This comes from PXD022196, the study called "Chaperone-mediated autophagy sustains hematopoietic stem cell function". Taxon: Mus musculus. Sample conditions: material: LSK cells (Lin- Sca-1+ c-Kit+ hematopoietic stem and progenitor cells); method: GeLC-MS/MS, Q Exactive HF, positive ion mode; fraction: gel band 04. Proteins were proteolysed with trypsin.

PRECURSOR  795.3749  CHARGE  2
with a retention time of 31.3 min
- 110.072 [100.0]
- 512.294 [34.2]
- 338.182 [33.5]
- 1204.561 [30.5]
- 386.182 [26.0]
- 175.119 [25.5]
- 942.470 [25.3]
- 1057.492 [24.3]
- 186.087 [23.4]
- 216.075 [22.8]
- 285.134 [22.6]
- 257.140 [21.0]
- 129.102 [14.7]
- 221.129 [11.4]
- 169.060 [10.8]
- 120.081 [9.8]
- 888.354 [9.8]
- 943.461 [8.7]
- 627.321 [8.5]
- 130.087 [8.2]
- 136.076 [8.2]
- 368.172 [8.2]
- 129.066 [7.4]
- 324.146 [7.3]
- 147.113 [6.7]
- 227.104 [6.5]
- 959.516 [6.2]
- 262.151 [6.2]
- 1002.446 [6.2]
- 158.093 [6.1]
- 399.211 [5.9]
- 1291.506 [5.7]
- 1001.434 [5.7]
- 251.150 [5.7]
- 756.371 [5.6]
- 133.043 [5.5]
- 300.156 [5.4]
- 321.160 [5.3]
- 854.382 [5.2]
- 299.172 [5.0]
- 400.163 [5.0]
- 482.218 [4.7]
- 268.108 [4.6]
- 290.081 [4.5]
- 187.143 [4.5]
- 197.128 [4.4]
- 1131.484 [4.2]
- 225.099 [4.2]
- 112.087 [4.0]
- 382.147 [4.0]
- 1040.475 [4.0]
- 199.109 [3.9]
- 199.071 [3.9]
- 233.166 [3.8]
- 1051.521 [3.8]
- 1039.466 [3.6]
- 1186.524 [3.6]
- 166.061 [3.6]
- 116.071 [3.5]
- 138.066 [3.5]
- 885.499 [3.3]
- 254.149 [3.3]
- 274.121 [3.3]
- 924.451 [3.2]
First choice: TFHFDSVEDIHSR (99%)
Modifications: none; Theoretical neutral mass: 1588.7270 Da; Share of listed intensity explained: 63%; Backbone bonds with an ion: 9 of 12; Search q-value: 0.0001; Protein: Leukocyte elastase inhibitor A (Serpinb1a, Q9D154); Residues: 57-69; Organism: Mus musculus; Measured neutral mass: 1588.735 Da
Ions assigned: 110.072 = immonium H, 112.087 = immonium R-NH3, 120.081 = immonium F, 158.093 = y1-NH3, 175.119 = y1, 221.129 = a2, 225.099 = internal HS, 251.150 = internal IH, 257.140 = internal FH-CO, 262.151 = y2, 285.134 = internal FH, 338.182 = internal IHS, 368.172 = b3-H2O, 386.182 = b3, 399.211 = y3, 400.163 = internal HFD, 482.218 = b8^2+, 512.294 = y4, 627.321 = y5, 756.371 = y6, 924.451 = y8-H2O, 942.470 = y8, 1040.475 = y9-NH3, 1057.492 = y9, 1204.561 = y10